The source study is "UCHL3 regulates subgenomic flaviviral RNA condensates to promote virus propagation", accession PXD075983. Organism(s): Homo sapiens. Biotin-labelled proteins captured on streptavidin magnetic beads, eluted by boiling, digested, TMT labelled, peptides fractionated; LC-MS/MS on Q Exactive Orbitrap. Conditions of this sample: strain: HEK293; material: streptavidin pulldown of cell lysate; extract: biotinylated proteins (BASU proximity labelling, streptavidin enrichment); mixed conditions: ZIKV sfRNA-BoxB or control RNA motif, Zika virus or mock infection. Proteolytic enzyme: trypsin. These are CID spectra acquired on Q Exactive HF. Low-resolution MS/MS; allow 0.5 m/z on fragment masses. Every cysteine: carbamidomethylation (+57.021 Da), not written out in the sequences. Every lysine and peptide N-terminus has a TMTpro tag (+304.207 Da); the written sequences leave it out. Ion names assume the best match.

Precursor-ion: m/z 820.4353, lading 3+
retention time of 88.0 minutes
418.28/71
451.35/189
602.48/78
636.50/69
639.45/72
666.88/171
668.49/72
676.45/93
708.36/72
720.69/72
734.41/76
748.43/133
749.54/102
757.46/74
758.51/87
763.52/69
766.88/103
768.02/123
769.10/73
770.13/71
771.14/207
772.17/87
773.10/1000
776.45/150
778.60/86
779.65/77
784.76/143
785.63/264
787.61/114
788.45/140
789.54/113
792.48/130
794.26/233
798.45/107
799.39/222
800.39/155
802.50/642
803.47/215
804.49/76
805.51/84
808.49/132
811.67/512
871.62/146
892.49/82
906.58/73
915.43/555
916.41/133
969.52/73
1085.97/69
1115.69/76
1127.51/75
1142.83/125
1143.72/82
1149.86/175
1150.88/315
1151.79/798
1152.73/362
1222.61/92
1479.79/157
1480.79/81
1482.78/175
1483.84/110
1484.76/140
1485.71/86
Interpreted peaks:
* 720.69 = y3
* 602.48 = y8^2+
* 666.88 = y9^2+
* 773.10 = y11^2+
* 915.43 = b6
* 1127.51 = b8
* 969.52 = y6-H2O
* 451.35 = a2
* 916.41 = b6 iso1
Proposed sequence: SSFSSDPDESEGIPLKR 90%
Formula: C94[13C]14H173N23[15N]4O37; Theoretical neutral mass: 2458.2837 Da; Share of listed intensity explained: 22%; Cleavages seen: 4 of 16; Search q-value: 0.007; From protein: Isoform Short of Proliferation marker protein Ki-67 (MKI67, P46013-2); Species: Homo sapiens; Measured neutral mass: 2458.284 Da; Order not shown by the fragments: S1-D6, P7-D8, S10-P14, L15-R17